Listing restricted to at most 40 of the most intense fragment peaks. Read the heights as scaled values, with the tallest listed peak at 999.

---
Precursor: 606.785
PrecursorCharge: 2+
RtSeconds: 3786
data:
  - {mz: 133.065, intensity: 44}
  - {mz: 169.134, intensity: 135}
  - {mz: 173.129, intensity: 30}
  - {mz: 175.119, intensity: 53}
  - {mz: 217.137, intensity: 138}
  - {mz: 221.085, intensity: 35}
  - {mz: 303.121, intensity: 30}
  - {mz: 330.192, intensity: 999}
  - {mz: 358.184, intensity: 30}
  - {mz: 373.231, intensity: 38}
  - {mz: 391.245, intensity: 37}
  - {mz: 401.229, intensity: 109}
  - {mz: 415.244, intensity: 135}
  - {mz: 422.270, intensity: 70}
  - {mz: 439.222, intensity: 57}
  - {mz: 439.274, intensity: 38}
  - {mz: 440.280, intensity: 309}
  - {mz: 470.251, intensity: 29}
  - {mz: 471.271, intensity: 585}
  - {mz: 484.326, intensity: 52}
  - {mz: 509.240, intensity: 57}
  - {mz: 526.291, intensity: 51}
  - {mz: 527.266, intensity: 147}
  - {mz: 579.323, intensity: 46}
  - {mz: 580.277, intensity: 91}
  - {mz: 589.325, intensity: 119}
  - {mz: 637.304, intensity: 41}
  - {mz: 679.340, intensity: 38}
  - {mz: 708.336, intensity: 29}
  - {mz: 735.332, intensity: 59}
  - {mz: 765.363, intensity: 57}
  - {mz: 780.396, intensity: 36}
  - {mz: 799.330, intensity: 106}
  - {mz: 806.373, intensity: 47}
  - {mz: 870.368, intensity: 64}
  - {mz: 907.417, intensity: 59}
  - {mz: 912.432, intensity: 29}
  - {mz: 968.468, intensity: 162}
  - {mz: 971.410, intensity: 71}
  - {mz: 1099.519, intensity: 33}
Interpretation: AGITAGMSM[Oxidation]TEK (low, 45%); alternatively AGITAGM[Oxidation]SMTEK (low, 45%)
Localization is not certain.
Species: Mycobacterium tuberculosis; Precursor neutral mass: 1211.555 Da
Identified fragments for the leading candidate: y7-CH4SO 735.33 | y7 799.33 | y8-CH4SO 806.37 | y8 870.37 | y9-CH4SO 907.42 | y9 971.41

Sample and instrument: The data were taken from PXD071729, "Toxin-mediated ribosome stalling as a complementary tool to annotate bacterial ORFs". The biological source of the sample is Mycobacterium tuberculosis H37Rv. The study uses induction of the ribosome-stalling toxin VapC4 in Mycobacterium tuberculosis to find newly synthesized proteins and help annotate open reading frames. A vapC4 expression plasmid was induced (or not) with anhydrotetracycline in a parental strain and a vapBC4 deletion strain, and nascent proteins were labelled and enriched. Peptides were produced with trypsin as the protease. Data acquired on Orbitrap Eclipse.